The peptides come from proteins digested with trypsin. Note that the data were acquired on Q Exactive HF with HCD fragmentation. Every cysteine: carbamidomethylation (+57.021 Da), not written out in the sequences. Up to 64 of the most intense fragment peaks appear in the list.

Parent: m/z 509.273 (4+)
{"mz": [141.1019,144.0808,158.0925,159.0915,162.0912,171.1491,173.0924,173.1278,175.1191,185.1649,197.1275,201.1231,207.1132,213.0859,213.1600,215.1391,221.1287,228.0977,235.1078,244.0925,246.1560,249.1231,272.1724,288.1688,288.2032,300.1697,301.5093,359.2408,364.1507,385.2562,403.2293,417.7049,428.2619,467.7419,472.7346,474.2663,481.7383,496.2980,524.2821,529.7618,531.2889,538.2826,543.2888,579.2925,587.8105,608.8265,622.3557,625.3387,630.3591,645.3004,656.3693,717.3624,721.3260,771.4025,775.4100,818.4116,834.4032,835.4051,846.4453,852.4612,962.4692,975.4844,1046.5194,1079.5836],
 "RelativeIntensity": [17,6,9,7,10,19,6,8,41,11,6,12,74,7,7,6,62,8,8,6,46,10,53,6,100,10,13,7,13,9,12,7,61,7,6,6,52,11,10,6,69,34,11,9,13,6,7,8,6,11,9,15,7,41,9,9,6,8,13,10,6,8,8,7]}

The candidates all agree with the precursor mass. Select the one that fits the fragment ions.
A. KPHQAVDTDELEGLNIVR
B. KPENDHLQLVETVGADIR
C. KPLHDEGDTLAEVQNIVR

KPENDHLQLVETVGADIR, option B. Compare the matched b and y ions: 2 for A, 13 for B and 1 for C.

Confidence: 0.99
Fragment annotation: 175.1191 -> y(1) +R; 288.2032 -> y(2) +I; 403.2293 -> y(3) +D; 474.2663 -> y(4) +A; 531.2889 -> y(5) +G; 630.3591 -> y(6) +V; 721.3260 -> b(6); 834.4032 -> b(7) +L; 417.7049 -> b(7)²⁺; 962.4692 -> b(8) +Q; 481.7383 -> b(8)²⁺; 538.2826 -> b(9)²⁺ +L; 587.8105 -> b(10)²⁺ +V; 158.0925 -> y(1)-NH3; 472.7346 -> b(8)-H2O²⁺; 529.7618 -> b(9)-NH3²⁺; 244.0925 -> int GAD